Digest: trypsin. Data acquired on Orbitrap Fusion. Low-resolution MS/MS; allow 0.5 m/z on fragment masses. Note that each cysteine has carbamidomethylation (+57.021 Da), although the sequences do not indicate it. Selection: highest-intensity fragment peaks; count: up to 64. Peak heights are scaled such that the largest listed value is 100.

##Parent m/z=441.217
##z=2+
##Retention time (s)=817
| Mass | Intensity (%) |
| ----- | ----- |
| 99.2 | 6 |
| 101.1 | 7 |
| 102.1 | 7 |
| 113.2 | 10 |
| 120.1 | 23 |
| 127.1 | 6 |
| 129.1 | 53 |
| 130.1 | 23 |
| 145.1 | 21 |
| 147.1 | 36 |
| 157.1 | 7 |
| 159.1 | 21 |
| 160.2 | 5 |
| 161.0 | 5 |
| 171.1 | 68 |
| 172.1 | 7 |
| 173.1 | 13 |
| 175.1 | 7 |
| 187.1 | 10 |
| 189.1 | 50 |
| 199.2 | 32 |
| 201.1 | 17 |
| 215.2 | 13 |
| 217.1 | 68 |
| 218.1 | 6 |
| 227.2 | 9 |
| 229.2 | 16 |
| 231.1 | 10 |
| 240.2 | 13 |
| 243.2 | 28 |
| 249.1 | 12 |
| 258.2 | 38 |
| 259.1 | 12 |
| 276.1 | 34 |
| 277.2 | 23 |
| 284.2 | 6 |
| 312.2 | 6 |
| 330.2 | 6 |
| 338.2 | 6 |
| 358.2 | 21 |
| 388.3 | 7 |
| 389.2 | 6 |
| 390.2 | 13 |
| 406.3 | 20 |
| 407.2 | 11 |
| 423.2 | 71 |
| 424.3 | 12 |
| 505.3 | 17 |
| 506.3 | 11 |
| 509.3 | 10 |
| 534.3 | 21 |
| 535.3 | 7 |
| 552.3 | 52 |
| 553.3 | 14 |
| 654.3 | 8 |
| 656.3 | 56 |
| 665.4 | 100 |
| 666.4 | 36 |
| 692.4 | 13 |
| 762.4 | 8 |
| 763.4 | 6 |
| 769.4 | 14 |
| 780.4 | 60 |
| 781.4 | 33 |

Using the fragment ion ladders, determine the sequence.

The precursor ion (m/z 441.217, charge 2+) has a neutral mass of 880.419 Da.

The y-ion series, read from the C-terminus, with a start of 19.018 (water plus a proton):
y1 147.1: +128.1 = K/Q
y2 276.1: +129.0 = E
y3 423.2: +147.1 = F
y4 552.3: +129.1 = E
y5 665.4: +113.1 = L/I
y6 780.4: +115.0 = D
From the final y ion to the whole peptide (MH+): 101.0 = T

Here is the b series, read from the N-terminus and starting from a proton (1.007):
b2 217.1: +216.1 = a gap consistent with D + T, or E + S
b3 330.2: +113.1 = L/I

This spectrum was matched to TDLEFEK, which has a computed mass of 880.418 Da. The ladders do not distinguish L from I or K from Q.

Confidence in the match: near certain, 99%
Peak identities: immonium F 120.1; y1-H2O 129.1; y1 147.1; a2 189.1; b2-H2O 199.2; b2 217.1; y2-H2O 258.2; y2 276.1; b3-H2O 312.2; b3 330.2; y3-NH3 406.3; y3 423.2; y3 iso1 424.3; y4-H2O 534.3; y4 552.3; y4 iso1 553.3; y5 665.4; y5 iso1 666.4; y6-H2O 762.4; y6 780.4; y6 iso1 781.4